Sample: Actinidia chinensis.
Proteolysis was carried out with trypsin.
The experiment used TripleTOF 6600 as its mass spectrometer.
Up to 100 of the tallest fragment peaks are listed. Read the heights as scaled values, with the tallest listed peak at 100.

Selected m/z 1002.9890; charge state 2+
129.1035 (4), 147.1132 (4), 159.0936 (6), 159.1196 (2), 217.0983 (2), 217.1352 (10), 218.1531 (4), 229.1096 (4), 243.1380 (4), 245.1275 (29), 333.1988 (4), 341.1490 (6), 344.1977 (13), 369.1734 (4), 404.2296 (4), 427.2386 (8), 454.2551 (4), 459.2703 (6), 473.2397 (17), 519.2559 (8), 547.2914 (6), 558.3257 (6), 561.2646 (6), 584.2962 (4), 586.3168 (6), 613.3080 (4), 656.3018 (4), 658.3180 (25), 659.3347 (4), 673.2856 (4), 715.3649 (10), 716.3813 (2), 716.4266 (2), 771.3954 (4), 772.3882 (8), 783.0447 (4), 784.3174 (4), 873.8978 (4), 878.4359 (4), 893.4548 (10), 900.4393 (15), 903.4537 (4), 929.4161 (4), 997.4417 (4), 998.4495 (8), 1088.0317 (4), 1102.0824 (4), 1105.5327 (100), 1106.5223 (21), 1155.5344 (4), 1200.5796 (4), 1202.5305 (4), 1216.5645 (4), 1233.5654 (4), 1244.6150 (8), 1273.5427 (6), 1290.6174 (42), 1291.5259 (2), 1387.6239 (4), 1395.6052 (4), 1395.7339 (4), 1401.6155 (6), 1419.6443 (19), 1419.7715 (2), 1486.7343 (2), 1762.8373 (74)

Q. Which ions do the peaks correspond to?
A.
mz,ion
147.1132,y1 +K
218.1531,y2 +A
404.2296,y3 +W
519.2559,y4 +D
893.4548,y7 +QFV
1105.5327,y9 +PD
1233.5654,y10 +Q
1290.6174,y11 +G
1419.6443,y12 +E
1762.8373,y15 +PFV
243.1380,b2 +LE
586.3168,b5 +PFV
715.3649,b6 +E
772.3882,b7 +G
900.4393,b8 +Q
1486.7343,b13
129.1035,y1-H2O
1216.5645,y10-NH3
1401.6155,y12-H2O
558.3257,a5
217.1352,internal PF-CO
245.1275,internal PF
344.1977,internal PFV
473.2397,internal EPFV
658.3180,internal PFVEGQ
159.0936,imm. W

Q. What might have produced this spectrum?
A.
  LEPFVEGQPDQFVDWAK (0.99)